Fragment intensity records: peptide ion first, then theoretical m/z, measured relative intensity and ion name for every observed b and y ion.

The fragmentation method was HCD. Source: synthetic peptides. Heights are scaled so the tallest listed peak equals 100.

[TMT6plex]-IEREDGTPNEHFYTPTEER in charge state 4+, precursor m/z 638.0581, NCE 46
    175.119 (rel. 57.0) y1
    304.162 (rel. 47.0) y2
    314.703 (rel. 8.0) b3(2+)
    316.156 (rel. 5.0) y5(2+)
    343.254 (rel. 14.0) b1
    379.224 (rel. 4.0) b4(2+)
    433.204 (rel. 7.0) y3
    436.737 (rel. 72.0) b5(2+)
    465.248 (rel. 12.0) b6(2+)
    472.297 (rel. 12.0) b2
    503.249 (rel. 8.0) b11(3+)
    515.772 (rel. 53.0) b7(2+)
    534.252 (rel. 11.0) y4
    564.298 (rel. 8.0) b8(2+)
    621.320 (rel. 100.0) b9(2+)
    631.305 (rel. 49.0) y5
    685.841 (rel. 76.0) b10(2+)
    732.352 (rel. 19.0) y6
    754.371 (rel. 3.0) b11(2+)
    757.441 (rel. 2.0) b4
    872.468 (rel. 8.0) b5
    895.416 (rel. 25.0) y7
    1030.537 (rel. 5.0) b7
    1042.484 (rel. 16.0) y8
    1179.543 (rel. 3.0) y9
    1241.632 (rel. 4.0) b9

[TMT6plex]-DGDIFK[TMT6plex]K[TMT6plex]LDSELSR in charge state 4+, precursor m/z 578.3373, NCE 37
    175.119 (rel. 41.0) y1
    262.151 (rel. 3.8) y2
    345.197 (rel. 11.5) b1
    375.235 (rel. 20.5) y3
    402.219 (rel. 1.3) b2
    497.976 (rel. 9.0) b7(3+)
    504.278 (rel. 1.3) y4
    511.984 (rel. 2.6) y9(3+)
    517.246 (rel. 52.6) b3
    535.671 (rel. 7.7) b8(3+)
    561.006 (rel. 3.8) y10(3+)
    567.832 (rel. 9.0) b6(2+)
    574.013 (rel. 100.0) b9(3+)
    588.843 (rel. 3.8) y8(2+)
    591.310 (rel. 53.9) y5
    598.701 (rel. 66.7) y11(3+)
    603.024 (rel. 6.4) b10(3+)
    630.330 (rel. 3.8) b4
    637.043 (rel. 10.3) y12(3+)
    646.038 (rel. 34.6) b11(3+)
    656.051 (rel. 12.8) y13(3+)
    683.733 (rel. 14.1) b12(3+)
    706.337 (rel. 3.8) y6
    712.743 (rel. 28.2) b13(3+)
    767.472 (rel. 1.3) y9(2+)

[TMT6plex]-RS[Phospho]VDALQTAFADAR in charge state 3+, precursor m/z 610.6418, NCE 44
    175.119 (rel. 37.0) y1
    193.639 (rel. 11.0) b1(2+)
    246.156 (rel. 100.0) y2
    277.138 (rel. 18.0) b2(2+)
    290.148 (rel. 1.0) y5(2+)
    361.183 (rel. 5.0) y3
    384.186 (rel. 67.0) b4(2+)
    386.271 (rel. 5.0) b1
    419.705 (rel. 15.0) b5(2+)
    432.220 (rel. 5.0) y4
    476.247 (rel. 2.0) b6(2+)
    540.276 (rel. 3.0) b7(2+)
    579.289 (rel. 8.0) y5
    650.326 (rel. 8.0) y6
    751.373 (rel. 9.0) y7
    767.365 (rel. 1.0) b4
    879.432 (rel. 3.0) y8
    1063.553 (rel. 1.0) y10

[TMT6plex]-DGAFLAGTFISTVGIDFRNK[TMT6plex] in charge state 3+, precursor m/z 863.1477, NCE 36
    345.197 (rel. 20.0) b1
    376.276 (rel. 65.0) y1
    397.248 (rel. 90.0) y4(2+)
    402.219 (rel. 15.0) b2
    473.256 (rel. 25.0) b3
    490.319 (rel. 10.0) y2
    620.324 (rel. 35.0) b4
    733.408 (rel. 40.0) b5
    793.488 (rel. 30.0) y4
    804.445 (rel. 30.0) b6
    861.467 (rel. 20.0) b7
    863.988 (rel. 100.0) y13(2+)
    892.499 (rel. 15.0) y14(2+)
    928.017 (rel. 10.0) y15(2+)
    962.514 (rel. 25.0) b8
    1078.621 (rel. 15.0) y7
    1109.583 (rel. 15.0) b9
    1278.737 (rel. 10.0) y9
    1365.769 (rel. 20.0) y10

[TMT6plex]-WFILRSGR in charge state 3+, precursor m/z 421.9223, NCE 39
    175.119 (rel. 27.0) y1
    232.140 (rel. 10.0) y2
    238.140 (rel. 4.0) y4(2+)
    294.682 (rel. 4.0) y5(2+)
    319.172 (rel. 50.0) y3
    351.224 (rel. 8.0) y6(2+)
    424.759 (rel. 35.0) y7(2+)
    473.297 (rel. 5.0) b5(2+)
    475.274 (rel. 3.0) y4
    545.324 (rel. 9.0) b7(2+)
    563.318 (rel. 100.0) b2
    588.358 (rel. 5.0) y5
    676.402 (rel. 26.0) b3
    701.442 (rel. 3.0) y6
    789.486 (rel. 7.0) b4
    848.510 (rel. 5.0) y7

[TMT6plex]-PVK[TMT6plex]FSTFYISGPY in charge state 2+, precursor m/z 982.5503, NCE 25
    279.134 (rel. 56.0) y2
    336.155 (rel. 16.0) y3
    423.187 (rel. 13.0) y4
    426.291 (rel. 2.0) b2
    536.271 (rel. 7.0) y5
    559.852 (rel. 3.0) b6(2+)
    633.387 (rel. 15.0) b7(2+)
    699.335 (rel. 4.0) y6
    714.918 (rel. 61.0) b8(2+)
    771.460 (rel. 100.0) b9(2+)
    783.549 (rel. 3.0) b3
    814.976 (rel. 72.0) b10(2+)
    843.487 (rel. 55.0) b11(2+)
    892.013 (rel. 2.0) b12(2+)
    930.618 (rel. 2.0) b4
    1017.650 (rel. 1.0) b5
    1118.697 (rel. 2.0) b6
    1265.766 (rel. 4.0) b7
    1428.829 (rel. 4.0) b8
    1541.913 (rel. 4.0) b9
    1628.945 (rel. 1.0) b10
    1685.967 (rel. 2.0) b11

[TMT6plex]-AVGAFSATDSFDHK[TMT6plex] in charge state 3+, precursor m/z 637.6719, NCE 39
    257.171 (rel. 57.0) y2(2+)
    301.207 (rel. 23.0) b1
    314.684 (rel. 24.0) y3(2+)
    376.276 (rel. 99.0) y1
    388.219 (rel. 10.0) y4(2+)
    400.276 (rel. 19.0) b2
    431.735 (rel. 28.0) y5(2+)
    457.297 (rel. 24.0) b3
    489.248 (rel. 7.0) y6(2+)
    513.335 (rel. 100.0) y2
    528.334 (rel. 96.0) b4
    539.772 (rel. 8.0) y7(2+)
    575.291 (rel. 5.0) y8(2+)
    618.807 (rel. 3.0) y9(2+)
    628.362 (rel. 40.0) y3
    675.403 (rel. 58.0) b5
    756.370 (rel. 2.0) y12(2+)
    762.435 (rel. 40.0) b6
    768.370 (rel. 2.0) b13(2+)
    775.430 (rel. 14.0) y4
    833.472 (rel. 19.0) b7
    862.462 (rel. 16.0) y5
    934.520 (rel. 5.0) b8
    977.489 (rel. 13.0) y6
    1049.547 (rel. 16.0) b9
    1078.537 (rel. 7.0) y7
    1136.578 (rel. 6.0) b10
    1149.574 (rel. 4.0) y8
    1236.606 (rel. 3.0) y9
    1398.674 (rel. 6.0) b12

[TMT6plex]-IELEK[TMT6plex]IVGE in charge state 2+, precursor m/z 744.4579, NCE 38
    343.254 (rel. 45.0) b1
    472.297 (rel. 40.0) b2
    536.344 (rel. 94.0) b5(2+)
    585.381 (rel. 20.0) b3
    592.886 (rel. 100.0) b6(2+)
    642.421 (rel. 78.0) b7(2+)
    670.931 (rel. 21.0) b8(2+)
    714.424 (rel. 32.0) b4
    774.492 (rel. 19.0) y5
    903.535 (rel. 11.0) y6
    1016.619 (rel. 21.0) y7
    1145.661 (rel. 27.0) y8

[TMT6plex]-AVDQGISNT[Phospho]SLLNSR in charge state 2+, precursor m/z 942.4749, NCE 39
    175.119 (rel. 40.0) y1
    262.151 (rel. 12.0) y2
    301.207 (rel. 78.0) b1
    376.194 (rel. 13.0) y3
    400.276 (rel. 38.0) b2
    489.278 (rel. 11.0) y4
    515.303 (rel. 100.0) b3
    602.362 (rel. 17.0) y5
    643.361 (rel. 20.0) b4
    689.394 (rel. 33.0) y6
    700.383 (rel. 40.0) b5
    813.467 (rel. 29.0) b6
    900.499 (rel. 9.0) b7
    1014.542 (rel. 13.0) b8